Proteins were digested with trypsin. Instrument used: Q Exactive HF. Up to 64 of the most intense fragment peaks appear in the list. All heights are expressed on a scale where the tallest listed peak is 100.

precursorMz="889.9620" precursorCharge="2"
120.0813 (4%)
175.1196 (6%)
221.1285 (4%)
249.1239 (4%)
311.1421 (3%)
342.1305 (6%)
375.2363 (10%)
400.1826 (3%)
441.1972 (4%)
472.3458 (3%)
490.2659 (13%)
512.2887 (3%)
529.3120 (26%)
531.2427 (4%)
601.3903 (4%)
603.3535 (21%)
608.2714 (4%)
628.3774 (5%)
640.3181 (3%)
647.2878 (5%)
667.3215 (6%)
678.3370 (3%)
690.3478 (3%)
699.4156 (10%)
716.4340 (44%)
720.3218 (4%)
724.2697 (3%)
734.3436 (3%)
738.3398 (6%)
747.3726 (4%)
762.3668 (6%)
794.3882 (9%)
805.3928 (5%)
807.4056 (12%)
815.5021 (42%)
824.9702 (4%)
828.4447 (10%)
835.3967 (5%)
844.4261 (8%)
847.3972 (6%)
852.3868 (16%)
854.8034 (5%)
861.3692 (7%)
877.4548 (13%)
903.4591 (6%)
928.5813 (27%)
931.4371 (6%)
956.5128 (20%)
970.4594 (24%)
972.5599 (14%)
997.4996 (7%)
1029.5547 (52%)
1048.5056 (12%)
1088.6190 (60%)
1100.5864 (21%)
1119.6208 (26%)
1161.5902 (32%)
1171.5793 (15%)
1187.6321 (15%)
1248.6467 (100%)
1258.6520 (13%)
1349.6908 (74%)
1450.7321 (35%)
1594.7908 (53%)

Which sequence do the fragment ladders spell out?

Converting the precursor at m/z 889.9620 (2+) to neutral mass gives 1777.909 Da.

y series (read from the C-terminus; start 19.018, water plus a proton):
y1 175.1196: +156.1018 = R
y3 375.2363: +200.1167 = possibly L/I + S, or T + V (order not shown)
y4 490.2659: +115.0296 = D
y5 603.3535: +113.0876 = L/I
y6 716.4340: +113.0805 = L/I
y7 815.5021: +99.0681 = V
y8 928.5813: +113.0792 = L/I
y9 1088.6190: +160.0377 = C(+57.02)
y10 1248.6467: +160.0277 = C(+57.02)
y11 1349.6908: +101.0441 = T
y12 1450.7321: +101.0413 = T
y14 1594.7908: +144.0587 = possibly G + S (order not shown)
From the last y ion up to MH+: 184.13 = possibly A + L/I (order not shown)

Sequence with mass gaps: <184.13><144.0587>TTC(cam)C(cam)LVLLD<200.1167>R. Leu and Ile weigh the same, so both are written L.

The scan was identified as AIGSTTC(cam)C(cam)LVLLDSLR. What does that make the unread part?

AI accounts for the 184.13 gap (calc. 184.121).
GS accounts for the 144.0587 gap (calc. 144.053).
SL accounts for the 200.1167 gap (calc. 200.116).
Calculated mass 1777.907 Da; observed 1777.909 Da.

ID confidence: 99%
Peak labels:
y1 175.1196
y3 375.2363
y4 490.2659
y5 603.3535
y6-NH3 699.4156
y6 716.4340
y7 815.5021
y8 928.5813
y9 1088.6190
y10 1248.6467
y11 1349.6908
y12 1450.7321
y14 1594.7908